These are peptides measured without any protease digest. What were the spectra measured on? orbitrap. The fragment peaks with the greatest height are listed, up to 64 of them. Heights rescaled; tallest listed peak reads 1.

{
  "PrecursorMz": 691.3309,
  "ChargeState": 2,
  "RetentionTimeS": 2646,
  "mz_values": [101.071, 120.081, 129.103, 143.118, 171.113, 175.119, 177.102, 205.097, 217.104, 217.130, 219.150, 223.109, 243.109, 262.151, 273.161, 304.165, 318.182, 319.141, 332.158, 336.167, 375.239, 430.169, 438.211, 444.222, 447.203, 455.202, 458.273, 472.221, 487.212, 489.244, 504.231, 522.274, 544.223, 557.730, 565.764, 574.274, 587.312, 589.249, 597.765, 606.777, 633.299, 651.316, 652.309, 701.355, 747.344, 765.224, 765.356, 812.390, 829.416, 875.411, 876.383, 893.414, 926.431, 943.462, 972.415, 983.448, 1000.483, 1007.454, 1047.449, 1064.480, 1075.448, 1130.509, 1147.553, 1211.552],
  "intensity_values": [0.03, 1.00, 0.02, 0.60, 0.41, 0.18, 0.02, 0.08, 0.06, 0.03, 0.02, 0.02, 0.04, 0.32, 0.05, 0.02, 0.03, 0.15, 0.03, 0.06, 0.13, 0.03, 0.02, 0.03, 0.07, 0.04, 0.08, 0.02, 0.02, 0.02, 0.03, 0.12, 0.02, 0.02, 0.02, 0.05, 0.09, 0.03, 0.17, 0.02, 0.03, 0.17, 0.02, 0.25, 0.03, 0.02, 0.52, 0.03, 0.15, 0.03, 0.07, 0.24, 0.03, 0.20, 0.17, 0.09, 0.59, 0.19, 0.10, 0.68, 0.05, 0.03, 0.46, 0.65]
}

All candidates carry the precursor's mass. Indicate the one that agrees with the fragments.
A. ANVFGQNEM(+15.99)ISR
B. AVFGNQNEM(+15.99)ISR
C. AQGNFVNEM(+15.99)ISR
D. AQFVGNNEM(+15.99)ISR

The peptide is AVFGNQNEM(+15.99)ISR (B). The b and y ions that match come to 9 for A, 15 for B, 6 for C and 6 for D.

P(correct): 0.99
Peak identities: {"175.12": "y1", "262.15": "y2", "375.24": "y3", "522.27": "y4", "651.32": "y5", "765.36": "y6", "893.41": "y7", "447.20": "y7^2", "1007.45": "y8", "504.23": "y8^2", "1064.48": "y9", "1211.55": "y10", "171.11": "b2", "318.18": "b3", "489.24": "b5", "458.27": "y4-CH4SO", "587.31": "y5-CH4SO", "633.30": "y5-H2O", "701.36": "y6-CH4SO", "747.34": "y6-H2O", "829.42": "y7-CH4SO", "875.41": "y7-H2O", "876.38": "y7-NH3", "438.21": "y7-H2O^2", "943.46": "y8-CH4SO", "1000.48": "y9-CH4SO", "1047.45": "y9-NH3", "1147.55": "y10-CH4SO", "597.77": "y10-NH3^2", "472.22": "b5-NH3", "143.12": "a2", "177.10": "int FG-CO", "205.10": "int FG", "243.11": "int NQ", "304.17": "int VFG", "319.14": "int FGN", "101.07": "imm. Q", "120.08": "imm. F"}